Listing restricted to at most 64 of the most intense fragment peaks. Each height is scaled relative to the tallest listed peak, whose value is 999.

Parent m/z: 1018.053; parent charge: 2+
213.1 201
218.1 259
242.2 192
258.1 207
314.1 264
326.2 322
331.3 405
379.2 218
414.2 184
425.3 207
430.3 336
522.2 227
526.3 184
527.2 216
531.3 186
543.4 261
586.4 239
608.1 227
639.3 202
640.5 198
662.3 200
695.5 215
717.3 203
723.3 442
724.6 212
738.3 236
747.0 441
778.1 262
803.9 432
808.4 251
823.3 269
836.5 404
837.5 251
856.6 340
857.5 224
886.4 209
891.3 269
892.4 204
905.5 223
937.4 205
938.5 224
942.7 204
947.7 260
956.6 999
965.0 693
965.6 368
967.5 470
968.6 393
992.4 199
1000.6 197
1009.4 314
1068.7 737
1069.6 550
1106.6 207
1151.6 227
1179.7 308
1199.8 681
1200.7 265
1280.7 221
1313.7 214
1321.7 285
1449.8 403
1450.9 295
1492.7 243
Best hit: DKTQIHIMPDTPDIVLAK
Probability: 0.99
Modifications: none
Calculated mass: 2034.0820 Da
Share of listed intensity explained: 44%
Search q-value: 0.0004
Taxon: Homo sapiens
Neutral mass: 2034.091 Da
Matched peaks: {"y2": 218.1, "y3": 331.3, "y4": 430.3, "y5": 543.4, "b5": 586.4, "a6": 695.5, "b6": 723.3, "b13(2+)": 747.0, "b7": 836.5, "b7 13C": 837.5, "y8": 856.6, "y8 13C": 857.5, "b8": 967.5, "p-18(2+)": 1009.4, "y10": 1068.7, "y10 13C": 1069.6, "a10": 1151.6, "b10": 1179.7, "y11": 1199.8, "y11 13C": 1200.7, "b11": 1280.7, "y13": 1449.8, "y13 13C": 1450.9, "b13": 1492.7}

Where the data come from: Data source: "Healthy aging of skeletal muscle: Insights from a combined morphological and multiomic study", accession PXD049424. Origin (species): Homo sapiens. Conditions of this sample: material: skeletal muscle biopsy; clinical group: healthy (no neuromuscular disorder); extract: whole tissue protein lysate, tryptic digest. Protease used: trypsin. Fragmentation was carried out by HCD, with Orbitrap Fusion Lumos as the instrument. MS2 resolution: low (0.5 m/z tolerance).